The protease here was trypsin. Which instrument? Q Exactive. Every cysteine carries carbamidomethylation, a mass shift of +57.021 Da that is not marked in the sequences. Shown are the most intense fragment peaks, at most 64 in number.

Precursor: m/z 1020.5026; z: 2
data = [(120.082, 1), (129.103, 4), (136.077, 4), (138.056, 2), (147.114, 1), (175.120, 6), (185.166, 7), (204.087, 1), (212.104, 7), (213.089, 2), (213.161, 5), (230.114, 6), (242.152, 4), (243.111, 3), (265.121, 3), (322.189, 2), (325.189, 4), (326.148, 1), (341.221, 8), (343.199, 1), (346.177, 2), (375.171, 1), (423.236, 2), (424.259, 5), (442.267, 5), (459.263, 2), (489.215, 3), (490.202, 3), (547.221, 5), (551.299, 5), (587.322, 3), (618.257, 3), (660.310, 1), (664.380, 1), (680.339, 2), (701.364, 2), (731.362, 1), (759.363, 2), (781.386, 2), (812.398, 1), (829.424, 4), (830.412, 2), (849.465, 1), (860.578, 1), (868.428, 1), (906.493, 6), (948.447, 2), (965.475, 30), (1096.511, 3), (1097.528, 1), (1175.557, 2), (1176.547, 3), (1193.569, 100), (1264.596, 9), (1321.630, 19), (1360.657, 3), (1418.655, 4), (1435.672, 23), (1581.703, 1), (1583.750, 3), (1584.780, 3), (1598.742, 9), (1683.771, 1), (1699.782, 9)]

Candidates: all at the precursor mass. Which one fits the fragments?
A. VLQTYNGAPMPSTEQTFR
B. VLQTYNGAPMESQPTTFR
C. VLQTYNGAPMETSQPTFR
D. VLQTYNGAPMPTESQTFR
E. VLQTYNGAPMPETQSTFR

It is A, VLQTYNGAPMPSTEQTFR.

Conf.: near certain
Fragment assignments:
1193.569: y10
965.475: y8
1435.672: y13
1321.630: y12
1264.596: y11
1598.742: y14
1699.782: y15
341.221: b3
212.104: int. QT-18
185.166: a2
175.120: y1
230.114: int. QT
213.161: b2
442.267: b4
551.299: y4
424.259: b4-18
325.189: int. LQT-18
1418.655: y13-17
829.424: b8-18
136.077: imm Y
242.152: int. LQ
265.121: int. TY
243.111: int. NGA
1176.547: y10-17
1096.511: y9
1360.657: b13
587.322: b5-18
1175.557: y10-18
701.364: b6-18
830.412: b8-17
423.236: y3
948.447: y8-17
322.189: y2
759.363: b7-17
781.386: y6
680.339: y5
343.199: int. LQT
1581.703: y14-17
120.082: imm F
868.428: y7